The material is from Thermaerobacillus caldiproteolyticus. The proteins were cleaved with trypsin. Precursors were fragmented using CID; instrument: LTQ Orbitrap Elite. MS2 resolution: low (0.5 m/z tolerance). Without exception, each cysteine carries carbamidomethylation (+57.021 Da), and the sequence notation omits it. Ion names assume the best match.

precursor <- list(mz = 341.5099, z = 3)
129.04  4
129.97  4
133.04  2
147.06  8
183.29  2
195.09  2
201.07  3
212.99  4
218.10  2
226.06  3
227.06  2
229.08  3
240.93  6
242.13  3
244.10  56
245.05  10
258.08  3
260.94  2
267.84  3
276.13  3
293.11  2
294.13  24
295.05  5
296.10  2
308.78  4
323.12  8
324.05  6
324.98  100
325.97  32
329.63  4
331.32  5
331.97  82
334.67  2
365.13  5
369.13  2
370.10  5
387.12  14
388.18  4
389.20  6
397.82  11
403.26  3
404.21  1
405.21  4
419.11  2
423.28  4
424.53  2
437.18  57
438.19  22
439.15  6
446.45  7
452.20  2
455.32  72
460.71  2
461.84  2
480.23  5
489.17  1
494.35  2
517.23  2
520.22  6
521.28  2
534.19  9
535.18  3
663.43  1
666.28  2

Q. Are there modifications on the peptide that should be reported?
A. No, nothing to report.

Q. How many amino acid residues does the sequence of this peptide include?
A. It has 9 residues.

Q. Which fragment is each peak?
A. {"y1": 147.06, "y2": 218.10, "b2": 229.08, "y3": 365.13, "y7++": 397.82, "y8++": 455.32, "y4": 480.23, "y6": 666.28}

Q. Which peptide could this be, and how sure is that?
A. LDKGEDFAK
P(correct): 99%
Also possible: none in contention

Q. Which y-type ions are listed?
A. y1, y2, y3, y4, y6, y7 and y8.